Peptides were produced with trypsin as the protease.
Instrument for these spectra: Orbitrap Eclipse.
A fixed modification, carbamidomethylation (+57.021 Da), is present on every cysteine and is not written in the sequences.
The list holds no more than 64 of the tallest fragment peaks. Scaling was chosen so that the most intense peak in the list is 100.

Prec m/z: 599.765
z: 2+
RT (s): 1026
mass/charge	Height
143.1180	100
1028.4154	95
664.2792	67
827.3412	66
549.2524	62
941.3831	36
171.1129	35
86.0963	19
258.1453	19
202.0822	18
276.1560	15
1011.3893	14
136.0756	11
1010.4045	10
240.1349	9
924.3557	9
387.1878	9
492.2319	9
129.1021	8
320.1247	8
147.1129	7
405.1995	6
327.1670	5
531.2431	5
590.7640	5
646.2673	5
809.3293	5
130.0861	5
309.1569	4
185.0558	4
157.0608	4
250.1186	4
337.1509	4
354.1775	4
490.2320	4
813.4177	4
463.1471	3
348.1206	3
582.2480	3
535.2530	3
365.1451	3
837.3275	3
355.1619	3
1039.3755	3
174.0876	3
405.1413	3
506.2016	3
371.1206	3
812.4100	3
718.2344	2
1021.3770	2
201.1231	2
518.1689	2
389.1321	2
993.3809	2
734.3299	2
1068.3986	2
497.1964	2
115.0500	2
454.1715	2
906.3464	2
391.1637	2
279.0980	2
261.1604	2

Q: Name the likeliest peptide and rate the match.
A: {"GLSNYDGSEEK": "99%"}

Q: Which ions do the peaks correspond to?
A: 86.10 is immonium L/I, 129.10 is y1-H2O, 130.09 is y1-NH3, 136.08 is immonium Y, 143.12 is a2, 147.11 is y1, 171.11 is b2, 174.09 is int(SN-CO), 201.12 is int(LS), 202.08 is int(SN), 240.13 is b3-H2O, 258.15 is b3, 276.16 is y2, 279.10 is int(YD), 354.18 is b4-H2O, 355.16 is b4-NH3, 365.15 is int(SNY), 387.19 is y3-H2O, 389.13 is int(DGSE), 405.20 is y3, 492.23 is y4, 506.20 is y9-NH3++, 531.24 is y5-H2O, 535.25 is b5, 549.25 is y5, 590.76 is precursor-H2O++, 646.27 is y6-H2O, 664.28 is y6, 809.33 is y7-H2O, 827.34 is y7, 906.35 is b9-NH3, 924.36 is y8-NH3, 941.38 is y8, 1010.40 is y9-H2O, 1011.39 is y9-NH3, 1028.42 is y9

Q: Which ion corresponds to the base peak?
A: Ion a2 is the peak at m/z 143.1180: the first 2 residues (GL), charge 1+, minus CO.

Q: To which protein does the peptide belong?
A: Anonymous antigen-1, putative (TGME49_312630, S8ERI9), residues 2026 to 2036.

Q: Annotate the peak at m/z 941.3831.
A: That peak, m/z 941.3831, is y8: the last 8 residues (NYDGSEEK), charge 1+.

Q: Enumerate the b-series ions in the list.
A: b2, b3 and b5.